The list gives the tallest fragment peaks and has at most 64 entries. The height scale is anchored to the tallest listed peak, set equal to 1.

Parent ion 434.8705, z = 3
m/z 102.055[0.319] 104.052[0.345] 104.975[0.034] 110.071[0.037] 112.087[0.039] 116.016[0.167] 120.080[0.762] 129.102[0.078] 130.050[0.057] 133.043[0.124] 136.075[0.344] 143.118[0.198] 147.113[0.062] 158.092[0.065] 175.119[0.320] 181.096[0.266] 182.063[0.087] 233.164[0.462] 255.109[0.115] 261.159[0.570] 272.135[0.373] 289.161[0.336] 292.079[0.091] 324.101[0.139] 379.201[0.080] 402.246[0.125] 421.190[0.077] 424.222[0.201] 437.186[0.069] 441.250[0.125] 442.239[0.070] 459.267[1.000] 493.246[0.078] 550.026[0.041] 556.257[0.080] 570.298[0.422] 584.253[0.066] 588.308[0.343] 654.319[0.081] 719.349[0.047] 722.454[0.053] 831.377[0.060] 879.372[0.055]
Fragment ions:
- 102.055: imm. E
- 104.052: imm. M
- 112.087: imm. R-NH3
- 120.080: imm. F
- 133.043: imm. C(cam)
- 136.075: imm. Y
- 158.092: y1-NH3
- 175.119: y1
- 233.164: a2
- 261.159: b2
- 272.135: y2-NH3
- 289.161: y2
- 292.079: internal C[+57.0215]M
- 324.101: internal YC[+57.0215]
- 402.246: y3
- 424.222: b3
- 437.186: internal LYC[+57.0215]
- 442.239: y4-NH3
- 459.267: y4
- 556.257: a4
- 570.298: y5-H2O
- 584.253: b4
- 588.308: y5
- 719.349: y6
- 879.372: y7
Interpretation: FLYC[+57.0215]MEGINR (99%)
Mods: carbamidomethylation on C4 | Theoretical neutral mass: 1301.5897 Da | Error: +0.0 ppm | Bonds covered: 8 of 9 | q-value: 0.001 | Precursor neutral mass: 1301.590 Da

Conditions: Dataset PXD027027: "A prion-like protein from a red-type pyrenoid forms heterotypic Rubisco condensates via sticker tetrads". The sample was taken from Phaeodactylum tricornutum CCAP 1055/1. Enzyme used for proteolysis: trypsin. MS instrument: Q Exactive | fragmentation: HCD.